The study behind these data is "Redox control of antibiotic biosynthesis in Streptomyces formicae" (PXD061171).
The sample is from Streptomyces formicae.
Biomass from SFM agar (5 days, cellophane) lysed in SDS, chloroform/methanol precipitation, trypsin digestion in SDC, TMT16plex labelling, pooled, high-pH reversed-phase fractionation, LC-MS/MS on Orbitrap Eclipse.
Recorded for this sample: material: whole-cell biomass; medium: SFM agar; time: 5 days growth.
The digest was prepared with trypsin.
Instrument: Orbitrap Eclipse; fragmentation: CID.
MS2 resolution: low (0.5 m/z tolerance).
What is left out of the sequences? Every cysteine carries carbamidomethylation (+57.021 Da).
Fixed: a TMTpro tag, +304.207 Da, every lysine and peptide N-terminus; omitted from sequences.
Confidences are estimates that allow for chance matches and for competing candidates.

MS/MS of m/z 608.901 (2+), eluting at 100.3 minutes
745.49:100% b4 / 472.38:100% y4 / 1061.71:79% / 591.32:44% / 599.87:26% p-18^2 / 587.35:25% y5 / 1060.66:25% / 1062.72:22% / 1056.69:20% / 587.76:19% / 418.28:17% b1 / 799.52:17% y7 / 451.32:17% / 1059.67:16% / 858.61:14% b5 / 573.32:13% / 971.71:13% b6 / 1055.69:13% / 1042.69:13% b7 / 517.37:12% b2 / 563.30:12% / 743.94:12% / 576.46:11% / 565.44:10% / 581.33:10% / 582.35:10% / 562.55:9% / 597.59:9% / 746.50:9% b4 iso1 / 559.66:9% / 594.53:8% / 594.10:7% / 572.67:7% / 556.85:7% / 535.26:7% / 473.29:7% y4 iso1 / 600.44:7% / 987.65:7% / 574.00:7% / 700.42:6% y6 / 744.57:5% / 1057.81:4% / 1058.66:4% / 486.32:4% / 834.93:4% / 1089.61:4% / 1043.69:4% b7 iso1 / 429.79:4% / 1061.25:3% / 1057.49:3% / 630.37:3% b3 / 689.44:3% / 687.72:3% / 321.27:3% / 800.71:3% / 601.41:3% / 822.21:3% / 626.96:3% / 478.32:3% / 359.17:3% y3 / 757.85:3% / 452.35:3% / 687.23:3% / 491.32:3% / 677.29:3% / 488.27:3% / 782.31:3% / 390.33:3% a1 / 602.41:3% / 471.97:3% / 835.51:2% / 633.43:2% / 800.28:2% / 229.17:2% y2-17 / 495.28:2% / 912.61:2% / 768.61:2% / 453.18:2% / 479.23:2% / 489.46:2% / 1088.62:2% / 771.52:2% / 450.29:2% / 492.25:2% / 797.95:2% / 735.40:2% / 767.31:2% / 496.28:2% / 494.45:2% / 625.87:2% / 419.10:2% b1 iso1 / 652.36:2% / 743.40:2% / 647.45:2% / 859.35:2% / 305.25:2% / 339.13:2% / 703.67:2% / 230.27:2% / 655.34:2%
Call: LVLDLLAR (99%)
Bonds covered: 7 of 7 | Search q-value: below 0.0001 | Order not shown by the fragments: none